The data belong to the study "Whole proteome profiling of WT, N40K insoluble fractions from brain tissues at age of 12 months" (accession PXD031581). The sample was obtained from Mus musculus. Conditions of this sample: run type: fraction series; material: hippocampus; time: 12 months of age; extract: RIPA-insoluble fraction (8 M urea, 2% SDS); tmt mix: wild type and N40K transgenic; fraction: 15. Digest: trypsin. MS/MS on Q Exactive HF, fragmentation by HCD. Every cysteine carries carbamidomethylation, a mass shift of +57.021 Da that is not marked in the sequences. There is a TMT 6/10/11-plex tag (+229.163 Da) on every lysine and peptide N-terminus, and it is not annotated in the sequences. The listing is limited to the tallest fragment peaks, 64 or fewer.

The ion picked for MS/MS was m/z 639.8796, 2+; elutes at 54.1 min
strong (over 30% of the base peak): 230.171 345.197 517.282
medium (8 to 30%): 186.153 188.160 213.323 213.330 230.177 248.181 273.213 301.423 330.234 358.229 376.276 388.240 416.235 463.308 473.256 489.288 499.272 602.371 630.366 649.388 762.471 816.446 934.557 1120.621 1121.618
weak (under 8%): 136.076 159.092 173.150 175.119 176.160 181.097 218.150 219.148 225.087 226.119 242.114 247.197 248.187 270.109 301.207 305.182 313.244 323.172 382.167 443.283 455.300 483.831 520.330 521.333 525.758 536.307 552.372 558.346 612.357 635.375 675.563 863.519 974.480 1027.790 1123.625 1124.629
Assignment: DATIWSK - high, 99%
Modified residues: only the fixed ones
Monoisotopic mass: 1277.7385 Da
Mass error: +4.8 ppm
Matched intensity: 60%
Bond coverage: 6 of 6
Protein match: Activator of 90 kDa heat shock protein ATPase homolog 2 (Ahsa2, Q8N9S3)
Position in protein: 31-37
Species: Mus musculus
Precursor neutral mass: 1277.745 Da
Labelled peaks: y1 = 376.276 | y2 = 463.308 | y3 = 649.388 | y4 = 762.471 | y5 = 863.519 | y6 = 934.557 | b1 = 345.197 | b2 = 416.235 | b3 = 517.282 | b4 = 630.366 | b5 = 816.446 | b3-H2O = 499.272 | b4-H2O = 612.357 | a2 = 388.240 | a3 = 489.288 | a4 = 602.371 | immonium W = 159.092 | whole tag = 230.171